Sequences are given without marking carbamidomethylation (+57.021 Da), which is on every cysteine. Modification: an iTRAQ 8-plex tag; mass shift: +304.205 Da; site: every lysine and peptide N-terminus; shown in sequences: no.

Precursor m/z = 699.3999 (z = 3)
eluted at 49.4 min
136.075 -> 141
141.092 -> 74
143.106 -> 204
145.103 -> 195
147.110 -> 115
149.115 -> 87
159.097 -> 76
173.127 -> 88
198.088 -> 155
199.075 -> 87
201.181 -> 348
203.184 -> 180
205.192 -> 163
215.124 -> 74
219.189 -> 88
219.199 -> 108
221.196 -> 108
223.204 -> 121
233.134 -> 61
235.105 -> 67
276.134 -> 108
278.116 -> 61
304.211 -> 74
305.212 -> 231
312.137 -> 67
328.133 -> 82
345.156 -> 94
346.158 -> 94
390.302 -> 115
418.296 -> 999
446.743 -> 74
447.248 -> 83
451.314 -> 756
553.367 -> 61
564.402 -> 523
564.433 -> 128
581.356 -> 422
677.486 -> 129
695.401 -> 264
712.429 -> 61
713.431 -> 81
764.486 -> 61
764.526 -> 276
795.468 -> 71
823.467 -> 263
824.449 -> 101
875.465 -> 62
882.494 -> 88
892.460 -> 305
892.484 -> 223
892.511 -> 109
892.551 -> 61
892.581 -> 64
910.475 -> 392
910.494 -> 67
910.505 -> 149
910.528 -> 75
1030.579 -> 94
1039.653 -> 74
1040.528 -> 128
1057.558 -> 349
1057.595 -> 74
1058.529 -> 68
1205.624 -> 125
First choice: IYNQSFFQSLLK
How sure: 99%
Formula: C85[13C]14H154N22[15N]2O25
Monoisotopic mass: 2095.1927 Da
Mass error: -7.1 ppm
Share of listed intensity explained: 53%
Taxon: Felis catus
Order taken from the database: none
Fragment ions: imm Y = 136.075, internal-SF = 235.105, internal-FQ = 276.134, internal-YN = 278.116, whole tag = 305.212, a1 = 390.302, b1 = 418.296, y1 = 451.314, a2 = 553.367, y2 = 564.402, b2 = 581.356, y3 = 677.486, b3 = 695.401, y4 = 764.526, a4 = 795.468, b4 = 823.467, a5 = 882.494, b5-H2O = 892.484, y5 = 892.581, b5 = 910.494, y6 = 1039.653, b6-NH3 = 1040.528, b6 = 1057.558

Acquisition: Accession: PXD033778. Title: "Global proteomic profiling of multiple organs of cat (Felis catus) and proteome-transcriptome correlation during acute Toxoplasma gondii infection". Organism: Felis catus. Recorded for this sample: time: 7 days post-infection. The digest was prepared with trypsin. Mass spectrometer used: TripleTOF 5600.